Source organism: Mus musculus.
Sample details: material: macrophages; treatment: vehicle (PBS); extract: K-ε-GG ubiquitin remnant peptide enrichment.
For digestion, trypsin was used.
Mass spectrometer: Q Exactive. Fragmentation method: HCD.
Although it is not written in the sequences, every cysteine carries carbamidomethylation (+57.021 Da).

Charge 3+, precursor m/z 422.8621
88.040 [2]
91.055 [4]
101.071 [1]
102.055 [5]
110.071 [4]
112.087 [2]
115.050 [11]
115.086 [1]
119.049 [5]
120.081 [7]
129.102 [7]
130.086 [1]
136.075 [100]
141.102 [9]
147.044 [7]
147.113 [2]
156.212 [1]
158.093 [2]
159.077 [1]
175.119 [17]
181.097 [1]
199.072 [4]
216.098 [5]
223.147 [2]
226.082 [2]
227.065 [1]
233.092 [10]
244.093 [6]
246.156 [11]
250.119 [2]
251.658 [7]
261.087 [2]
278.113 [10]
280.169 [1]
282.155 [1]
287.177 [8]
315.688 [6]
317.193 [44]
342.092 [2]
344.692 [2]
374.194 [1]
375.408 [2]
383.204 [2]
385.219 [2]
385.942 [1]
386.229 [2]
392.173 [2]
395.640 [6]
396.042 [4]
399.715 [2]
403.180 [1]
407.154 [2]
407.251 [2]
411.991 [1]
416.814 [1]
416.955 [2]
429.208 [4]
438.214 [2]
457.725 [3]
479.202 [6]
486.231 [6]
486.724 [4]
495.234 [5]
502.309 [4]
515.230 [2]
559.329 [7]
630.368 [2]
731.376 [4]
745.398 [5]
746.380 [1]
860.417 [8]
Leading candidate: YNEDDAK[GG]AAR
Estimated probability: 99%
Share of listed intensity explained: 64%
Bond coverage: 8 of 9
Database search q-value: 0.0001
Protein's organism: Mus musculus
Observed mass: 1265.564 Da
Ion assignments: 175.119 = y1 | 246.156 = y2 | 317.193 = y3 | 559.329 = y4 | 280.169 = y4++ | 630.368 = y5 | 315.688 = y5++ | 745.398 = y6 | 860.417 = y7 | 495.234 = y8++ | 278.113 = b2 | 407.154 = b3 | 158.093 = y1-NH3 | 486.231 = y8-H2O++ | 486.724 = y8-NH3++ | 261.087 = b2-NH3 | 250.119 = a2 | 216.098 = internal NE-CO | 226.082 = internal NE-H2O | 244.093 = internal NE | 385.219 = internal AK[GG]A | 429.208 = internal DAK[GG] | 88.040 = D immonium | 102.055 = E immonium | 112.087 = R-NH3 immonium | 136.075 = Y immonium